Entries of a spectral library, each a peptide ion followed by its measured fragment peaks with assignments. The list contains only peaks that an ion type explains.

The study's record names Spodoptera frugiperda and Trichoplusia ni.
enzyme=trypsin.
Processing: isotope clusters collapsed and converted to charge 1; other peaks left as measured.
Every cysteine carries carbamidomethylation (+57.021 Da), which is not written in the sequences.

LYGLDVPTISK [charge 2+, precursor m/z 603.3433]
129.102	3 [y1-H2O]
136.076	48 [imm(Y)]
147.113	5 [y1]
169.134	20 [internal VP-CO]
197.129	5 [internal VP]
221.091	5 [internal YG]
234.145	6 [y2]
249.160	69 [a2]
277.154	23 [b2]
286.142	4 [internal GLD]
334.175	18 [b3]
527.314	3 [y5-H2O]
545.329	75 [y5]
644.399	18 [y6]
759.426	21 [y7]
929.531	100 [y9]
1092.594	19 [y10]
Est. probability: 99%

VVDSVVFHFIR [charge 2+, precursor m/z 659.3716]
120.081	16 [imm(F)]
171.149	28 [a2]
199.144	18 [b2]
383.192	9 [b4-H2O]
401.207	7 [b4]
572.327	8 [y4]
719.401	32 [y5]
818.462	75 [y6]
1004.576	21 [y8]
1119.592	100 [y9]
Est. probability: 98%

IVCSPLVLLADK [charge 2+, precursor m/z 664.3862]
129.103	1 [y1-H2O]
130.086	1 [y1-NH3]
133.043	16 [imm(C(cam))]
147.113	4 [y1]
183.149	2 [internal PL-CO]
185.165	62 [a2]
211.145	6 [internal PL]
213.160	24 [b2]
220.075	9 [internal CS-CO]
248.071	9 [internal CS]
260.107	6 [internal VC]
262.140	4 [y2]
310.213	6 [internal PLV]
326.245	2 [internal LVL]
333.178	7 [y3]
373.190	9 [b3]
397.246	3 [internal SPLV]
423.297	6 [internal PLVL]
434.779	11 [y8 2+]
446.264	11 [y4]
458.204	2 [internal CSPL]
557.277	7 [b5]
559.344	22 [y5]
658.414	11 [y6]
670.358	6 [b6]
868.551	69 [y8]
955.586	47 [y9]
1115.614	100 [y10]
1214.688	6 [y11]
Est. probability: 99%

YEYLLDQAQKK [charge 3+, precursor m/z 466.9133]
129.102	21 [y1-H2O]
130.086	6 [y1-NH3]
136.076	100 [imm(Y)]
147.113	14 [y1]
249.160	26 [internal YL-CO]
265.118	44 [a2]
275.206	4 [y2]
277.153	5 [internal YL]
293.114	27 [b2]
415.744	6 [y7 2+]
456.175	5 [b3]
553.811	6 [y9 2+]
717.387	29 [y6]
830.476	43 [y7]
943.556	7 [y8]
Est. probability: 99%